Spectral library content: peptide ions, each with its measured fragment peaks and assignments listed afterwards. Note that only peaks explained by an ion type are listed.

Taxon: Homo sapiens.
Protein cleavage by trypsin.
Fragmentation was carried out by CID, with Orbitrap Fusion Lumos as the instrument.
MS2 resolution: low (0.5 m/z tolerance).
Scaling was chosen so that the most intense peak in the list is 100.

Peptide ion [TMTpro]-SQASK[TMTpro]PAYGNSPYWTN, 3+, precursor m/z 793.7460
420.2 5 y3
555.7 100 b5^2+
591.4 6 b3
639.9 26 b7^2+
680.3 22 y5
681.3 4 y5 M+1
721.5 29 b8^2+
749.9 33 b9^2+
767.4 9 y6
807.1 18 b10^2+
850.5 74 b11^2+
938.4 14 y8
980.7 46 b13^2+
1073.7 24 b14^2+
1101.5 10 y9
1102.5 5 y9 M+1
1110.5 4 b5
1124.2 6 b15^2+
1251.5 8 y11-H2O
1269.5 24 y11
1270.5 17 y11 M+1
Posterior probability: 99%